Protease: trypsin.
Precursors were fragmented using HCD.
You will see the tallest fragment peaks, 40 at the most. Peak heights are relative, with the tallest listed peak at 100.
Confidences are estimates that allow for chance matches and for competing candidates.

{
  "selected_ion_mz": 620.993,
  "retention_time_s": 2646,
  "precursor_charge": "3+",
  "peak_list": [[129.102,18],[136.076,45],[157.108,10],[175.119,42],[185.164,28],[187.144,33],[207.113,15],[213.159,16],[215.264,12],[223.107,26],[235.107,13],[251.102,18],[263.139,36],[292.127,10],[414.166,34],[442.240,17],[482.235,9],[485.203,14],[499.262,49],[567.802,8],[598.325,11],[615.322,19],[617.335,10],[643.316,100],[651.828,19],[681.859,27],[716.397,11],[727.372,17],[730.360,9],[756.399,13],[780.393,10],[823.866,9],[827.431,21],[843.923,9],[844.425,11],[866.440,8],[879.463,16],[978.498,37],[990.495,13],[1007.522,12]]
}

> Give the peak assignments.
y_1 +R: 175.119
y_5: 617.335
y_6 +Y: 780.393
y_8 +PT: 978.498
y_9++ +R: 567.802
y_11++ +VE: 681.859
b_4: 499.262
b_5 +V: 598.325
b_6 +E: 727.372
b_7++ +R: 442.240
b_12++: 730.360
b_14++ +LN: 843.923
y_1-H2O: 157.108
y_14-NH3++: 844.425
b_4-NH3: 482.235
b_7-NH3: 866.440
p-NH3+++: 615.322
Y immonium: 136.076

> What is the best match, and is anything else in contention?
1. RNLDVERPTYTNLNR (confidence 0.99)

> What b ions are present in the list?
b4, b5, b6, b7, b12 and b14.

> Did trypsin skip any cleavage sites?
Missed after R1; count 1.

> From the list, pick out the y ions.
y1, y5, y6, y8, y9 and y11.

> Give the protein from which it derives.
Tubulin alpha chain (PANT1444_LOCUS2143, A0A7S0E048, Phaeocystis antarctica), residues 215 to 229.